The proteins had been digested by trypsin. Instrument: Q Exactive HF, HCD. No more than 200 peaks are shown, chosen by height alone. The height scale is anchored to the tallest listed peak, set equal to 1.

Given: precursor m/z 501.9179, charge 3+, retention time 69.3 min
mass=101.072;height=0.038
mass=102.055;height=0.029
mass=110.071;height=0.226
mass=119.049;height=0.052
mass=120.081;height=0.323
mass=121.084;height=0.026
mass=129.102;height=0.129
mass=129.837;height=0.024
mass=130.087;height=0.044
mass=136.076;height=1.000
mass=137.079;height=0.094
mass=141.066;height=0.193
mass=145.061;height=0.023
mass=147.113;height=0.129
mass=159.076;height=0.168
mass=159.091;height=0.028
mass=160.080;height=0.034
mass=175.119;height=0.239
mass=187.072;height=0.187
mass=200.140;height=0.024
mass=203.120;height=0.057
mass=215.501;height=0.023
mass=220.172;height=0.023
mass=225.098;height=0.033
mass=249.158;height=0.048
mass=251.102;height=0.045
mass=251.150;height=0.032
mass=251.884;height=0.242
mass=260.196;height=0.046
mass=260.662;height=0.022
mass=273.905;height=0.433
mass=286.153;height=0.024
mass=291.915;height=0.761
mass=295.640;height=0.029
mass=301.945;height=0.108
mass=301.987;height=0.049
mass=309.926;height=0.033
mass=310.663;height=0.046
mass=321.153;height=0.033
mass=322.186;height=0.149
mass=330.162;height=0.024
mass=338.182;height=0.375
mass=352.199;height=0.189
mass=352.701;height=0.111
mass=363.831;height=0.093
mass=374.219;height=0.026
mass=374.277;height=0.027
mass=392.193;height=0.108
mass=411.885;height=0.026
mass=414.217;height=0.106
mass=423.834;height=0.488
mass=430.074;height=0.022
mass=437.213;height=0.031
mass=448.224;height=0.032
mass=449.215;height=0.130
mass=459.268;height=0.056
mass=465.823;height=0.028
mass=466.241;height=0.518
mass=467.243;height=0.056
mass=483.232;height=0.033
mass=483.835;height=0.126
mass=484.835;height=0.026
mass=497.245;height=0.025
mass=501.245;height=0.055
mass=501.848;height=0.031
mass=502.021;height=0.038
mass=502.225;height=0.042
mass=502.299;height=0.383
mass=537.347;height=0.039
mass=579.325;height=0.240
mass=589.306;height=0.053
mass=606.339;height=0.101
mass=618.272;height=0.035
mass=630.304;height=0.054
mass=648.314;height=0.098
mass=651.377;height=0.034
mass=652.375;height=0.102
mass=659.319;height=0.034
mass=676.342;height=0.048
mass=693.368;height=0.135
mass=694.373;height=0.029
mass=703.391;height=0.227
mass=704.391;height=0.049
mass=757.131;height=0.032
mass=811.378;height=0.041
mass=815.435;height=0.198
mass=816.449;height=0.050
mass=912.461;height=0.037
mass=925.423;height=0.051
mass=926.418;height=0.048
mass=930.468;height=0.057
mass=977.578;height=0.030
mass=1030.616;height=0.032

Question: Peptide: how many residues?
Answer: Residues: 11.

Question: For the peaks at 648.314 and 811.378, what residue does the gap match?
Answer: Gap 163.064: tyrosine (Y), residue mass 163.063.

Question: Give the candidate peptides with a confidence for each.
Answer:
  YIHSFYNLQYR (confidence 0.99)

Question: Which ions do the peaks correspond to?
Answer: 175.119 y1 +R, 338.182 y2 +Y, 466.241 y3 +Q, 579.325 y4 +L, 693.368 y5 +N, 414.217 b3 +YIH, 648.314 b5 +SF, 811.378 b6 +Y, 925.423 b7 +N, 321.153 y2-NH3, 449.215 y3-NH3, 676.342 y5-NH3, 483.232 b4-H2O, 630.304 b5-H2O, 249.158 a2, 101.072 Q immonium, 110.071 H immonium, 120.081 F immonium, 136.076 Y immonium, 121.084 F immonium isotope, 137.079 Y immonium isotope, 467.243 y3 isotope, 694.373 y5 isotope

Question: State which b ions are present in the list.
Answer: b3, b5, b6 and b7.

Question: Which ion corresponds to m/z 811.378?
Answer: You are looking at b6 at m/z 811.378, which corresponds to the first 6 residues (YIHSFY), charge 1+.

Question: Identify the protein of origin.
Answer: Sucrose synthase 5 (SUS5, F4K5W8), residues 780 to 790; number of other genes with the same peptide: 5.

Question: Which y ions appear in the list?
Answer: y1, y2, y3, y4 and y5.